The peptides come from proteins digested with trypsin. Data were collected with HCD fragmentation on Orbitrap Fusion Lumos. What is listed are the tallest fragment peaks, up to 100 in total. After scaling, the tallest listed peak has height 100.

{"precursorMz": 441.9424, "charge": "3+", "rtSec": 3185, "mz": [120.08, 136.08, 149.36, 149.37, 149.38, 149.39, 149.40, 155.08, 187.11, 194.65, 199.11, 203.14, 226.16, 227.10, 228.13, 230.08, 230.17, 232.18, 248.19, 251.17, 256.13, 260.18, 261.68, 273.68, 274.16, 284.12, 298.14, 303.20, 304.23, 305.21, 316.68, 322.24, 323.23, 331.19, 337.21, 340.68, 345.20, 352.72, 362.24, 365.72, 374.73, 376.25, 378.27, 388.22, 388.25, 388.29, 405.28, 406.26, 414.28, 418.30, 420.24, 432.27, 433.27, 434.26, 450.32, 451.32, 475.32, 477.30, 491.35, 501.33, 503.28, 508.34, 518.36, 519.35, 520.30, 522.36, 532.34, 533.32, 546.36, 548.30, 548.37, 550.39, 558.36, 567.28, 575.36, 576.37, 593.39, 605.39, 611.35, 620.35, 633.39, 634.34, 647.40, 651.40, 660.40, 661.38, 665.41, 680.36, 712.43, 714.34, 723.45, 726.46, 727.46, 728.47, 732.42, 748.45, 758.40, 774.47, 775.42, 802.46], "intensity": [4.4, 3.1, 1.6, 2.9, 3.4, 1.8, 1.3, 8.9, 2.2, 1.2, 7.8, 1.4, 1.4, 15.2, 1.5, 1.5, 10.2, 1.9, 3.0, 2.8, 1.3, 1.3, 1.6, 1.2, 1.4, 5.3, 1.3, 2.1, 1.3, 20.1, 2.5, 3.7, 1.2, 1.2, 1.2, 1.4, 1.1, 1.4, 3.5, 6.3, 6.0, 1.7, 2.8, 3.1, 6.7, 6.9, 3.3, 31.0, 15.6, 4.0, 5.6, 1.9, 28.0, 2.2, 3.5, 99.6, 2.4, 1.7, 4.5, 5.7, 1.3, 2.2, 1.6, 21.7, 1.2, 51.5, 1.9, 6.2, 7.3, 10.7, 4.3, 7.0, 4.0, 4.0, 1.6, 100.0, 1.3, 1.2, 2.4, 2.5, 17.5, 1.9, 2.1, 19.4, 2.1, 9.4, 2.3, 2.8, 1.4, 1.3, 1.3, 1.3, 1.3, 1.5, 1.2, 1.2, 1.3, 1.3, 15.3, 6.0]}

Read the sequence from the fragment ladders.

Precursor m/z 441.9424, charge 3+, neutral mass 1322.805 Da.

y-ion series, C-terminus onward, starting at 19.018 (water plus a proton):
y1 451.32: +432.30 = K(+304.21)
y2 522.36: +71.04 = A
y3 651.40: +129.04 = E
y4 748.45: +97.05 = P
From the end of the y ladder to the whole peptide (MH+): 575.36 = a gap, left open

The b series goes from the N-terminus, and its starting value is a proton (1.007):
b1 406.26: +405.25 = T with the terminal +304.21
b2 519.35: +113.09 = L/I
b3 576.37: +57.02 = G
b5 802.46: +226.09 = a gap that fits E + P (order open)
What is left from the last b ion to MH+ less water: 503.34 = a gap that fits A + K(+304.21) (order open)

Answer: the peptide is [+304.2071]-TLGPEAK[+304.2071], with calculated mass 1322.805 Da. Caveat: nothing in these steps tells L from I.

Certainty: almost certain
Ion assignments: 155.08 (int. GP); 199.11 (int. PE-CO); 226.16 (y1++); 227.10 (int. PE); 261.68 (y2++); 284.12 (int. GPE); 298.14 (int. PEA); 305.21 (intact tag); 365.72 (y4-H2O++); 374.73 (y4++); 378.27 (a1); 406.26 (b1); 451.32 (y1); 491.35 (a2); 501.33 (b2-H2O); 519.35 (b2); 522.36 (y2); 548.37 (a3); 558.36 (b3-H2O); 576.37 (b3); 633.39 (y3-H2O); 651.40 (y3); 748.45 (y4); 774.47 (a5); 802.46 (b5)